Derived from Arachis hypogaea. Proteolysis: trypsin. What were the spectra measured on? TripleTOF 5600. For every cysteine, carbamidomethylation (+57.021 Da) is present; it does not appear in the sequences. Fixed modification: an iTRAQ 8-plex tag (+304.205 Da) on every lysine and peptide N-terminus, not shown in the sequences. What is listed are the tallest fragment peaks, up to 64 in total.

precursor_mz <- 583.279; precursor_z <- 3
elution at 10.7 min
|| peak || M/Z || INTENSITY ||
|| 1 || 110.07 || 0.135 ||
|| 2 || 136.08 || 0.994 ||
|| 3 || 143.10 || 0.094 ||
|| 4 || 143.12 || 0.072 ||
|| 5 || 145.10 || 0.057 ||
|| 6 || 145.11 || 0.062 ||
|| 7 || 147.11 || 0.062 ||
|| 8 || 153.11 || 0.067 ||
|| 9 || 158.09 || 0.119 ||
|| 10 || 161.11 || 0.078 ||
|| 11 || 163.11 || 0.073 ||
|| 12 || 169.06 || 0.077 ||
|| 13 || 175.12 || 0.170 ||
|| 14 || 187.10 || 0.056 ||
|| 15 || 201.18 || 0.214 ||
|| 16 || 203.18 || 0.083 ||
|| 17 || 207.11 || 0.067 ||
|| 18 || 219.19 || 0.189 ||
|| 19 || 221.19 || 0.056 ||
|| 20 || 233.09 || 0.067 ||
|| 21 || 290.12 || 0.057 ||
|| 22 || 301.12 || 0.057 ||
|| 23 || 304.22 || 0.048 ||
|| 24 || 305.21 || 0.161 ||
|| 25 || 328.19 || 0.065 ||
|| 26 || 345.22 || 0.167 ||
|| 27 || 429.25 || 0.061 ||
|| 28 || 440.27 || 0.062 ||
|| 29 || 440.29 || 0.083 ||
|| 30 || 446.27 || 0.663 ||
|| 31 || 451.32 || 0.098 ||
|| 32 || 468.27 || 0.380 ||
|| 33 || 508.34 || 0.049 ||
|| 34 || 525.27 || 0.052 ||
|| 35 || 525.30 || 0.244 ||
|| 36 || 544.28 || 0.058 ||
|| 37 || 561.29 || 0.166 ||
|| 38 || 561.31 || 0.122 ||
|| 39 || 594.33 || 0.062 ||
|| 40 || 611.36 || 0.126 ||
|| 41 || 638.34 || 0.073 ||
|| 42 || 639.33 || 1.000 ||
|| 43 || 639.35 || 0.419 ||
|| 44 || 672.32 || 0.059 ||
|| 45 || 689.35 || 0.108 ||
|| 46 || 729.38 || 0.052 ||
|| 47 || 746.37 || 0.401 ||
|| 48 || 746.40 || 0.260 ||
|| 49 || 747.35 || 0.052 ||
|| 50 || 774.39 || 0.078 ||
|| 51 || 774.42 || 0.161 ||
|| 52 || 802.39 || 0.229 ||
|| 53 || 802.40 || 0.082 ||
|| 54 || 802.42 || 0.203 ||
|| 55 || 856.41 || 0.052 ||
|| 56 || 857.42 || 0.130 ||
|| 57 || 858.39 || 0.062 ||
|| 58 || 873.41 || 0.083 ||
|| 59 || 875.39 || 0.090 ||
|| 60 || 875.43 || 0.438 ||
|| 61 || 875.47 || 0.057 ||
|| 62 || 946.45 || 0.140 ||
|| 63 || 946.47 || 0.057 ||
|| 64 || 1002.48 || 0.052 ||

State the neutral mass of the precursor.
That works out to 1746.815 Da: (m/z − 1.00728) × 3.

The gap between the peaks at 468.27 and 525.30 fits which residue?
Measured gap 57.03 versus residue mass 57.02: a match to glycine (G).

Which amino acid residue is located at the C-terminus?
R, arginine.

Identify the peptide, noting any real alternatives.
YGNYAEGQDTGIR
Match probability: 99%

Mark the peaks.
136.08	imm. Y
158.09	y1-NH3+
175.12	y1+
305.21	whole tag
328.19	y3-NH3+
345.22	y3+
429.25	y4-NH3+
440.29	a1+
446.27	y4+
468.27	b1+
525.30	b2+
561.31	y5+
611.36	a3+
639.33	b3+
672.32	y6-NH3+
689.35	y6+
746.37	y7+
802.40	b4+
856.41	b5-NH3+
857.42	y8-H2O+
858.39	y8-NH3+
875.43	y8+
946.45	y9+
1002.48	b6+

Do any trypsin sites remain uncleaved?
No site was missed.

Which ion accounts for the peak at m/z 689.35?
Ion: y6+. m/z: 689.35. Corresponds to the last 6 residues (QDTGIR), charge 1+.

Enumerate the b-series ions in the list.
b1, b2, b3, b4 and b6.